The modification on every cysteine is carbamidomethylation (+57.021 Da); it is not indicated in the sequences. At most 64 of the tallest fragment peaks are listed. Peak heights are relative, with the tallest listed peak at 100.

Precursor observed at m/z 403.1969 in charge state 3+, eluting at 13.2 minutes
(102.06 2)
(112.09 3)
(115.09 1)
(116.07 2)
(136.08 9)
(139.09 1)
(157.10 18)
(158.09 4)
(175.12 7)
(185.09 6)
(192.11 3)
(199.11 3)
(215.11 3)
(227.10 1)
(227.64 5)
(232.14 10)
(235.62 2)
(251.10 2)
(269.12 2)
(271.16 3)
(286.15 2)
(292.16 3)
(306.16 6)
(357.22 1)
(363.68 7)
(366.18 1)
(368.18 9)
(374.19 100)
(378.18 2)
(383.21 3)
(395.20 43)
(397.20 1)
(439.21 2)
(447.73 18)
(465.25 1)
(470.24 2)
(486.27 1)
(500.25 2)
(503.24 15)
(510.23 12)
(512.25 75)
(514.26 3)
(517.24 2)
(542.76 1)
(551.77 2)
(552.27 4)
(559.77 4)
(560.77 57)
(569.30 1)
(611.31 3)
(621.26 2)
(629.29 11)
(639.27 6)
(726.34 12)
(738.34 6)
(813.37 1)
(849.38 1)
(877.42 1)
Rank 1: SPERVEDYGR
ID confidence: confident
Mods: none
Elemental formula: C50H78N16O19
Monoisotopic mass: 1206.5629 Da
Mass error: +4.9 ppm
Bond coverage: 9 of 9
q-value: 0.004
Source protein: Protamine-2 (Prm2, P07978)
Residues: 33-42
Measured neutral mass: 1206.569 Da
Termini: one end was not made by the enzyme
Order taken from the database: none
Interpreted peaks: 175.12 (y1 +R); 232.14 (y2 +G); 395.20 (y3 +Y); 510.23 (y4 +D); 639.27 (y5 +E); 738.34 (y6 +V); 447.73 (y7(2+) +R); 512.25 (y8(2+) +E); 560.77 (y9(2+) +P); 374.19 (y9(3+)); 185.09 (b2 +SP); 470.24 (b4 +ER); 235.62 (b4(2+)); 569.30 (b5 +V); 813.37 (b7 +ED); 158.09 (y1-NH3); 215.11 (y2-NH3); 378.18 (y3-NH3); 621.26 (y5-H2O); 877.42 (y7-NH3); 439.21 (y7-NH3(2+)); 503.24 (y8-H2O(2+)); 551.77 (y9-H2O(2+)); 552.27 (y9-NH3(2+)); 157.10 (a2); 397.20 (precursor-H2O(3+)); 199.11 (internal-PE-CO); 227.10 (internal-PE); 286.15 (internal-ER); 383.21 (internal-PER); 500.25 (internal-RVED); 514.26 (internal-ERVE); 726.34 (internal-PERVED); 102.06 (E immonium); 112.09 (R-NH3 immonium); 136.08 (Y immonium)

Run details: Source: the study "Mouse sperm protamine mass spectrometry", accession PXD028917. Material from Mus musculus was analysed. Experimental condition: material: sperm; extract: acid-extracted protein, gel band of protamine 1 and 2. The digesting enzyme was trypsin. The instrument used was Q Exactive.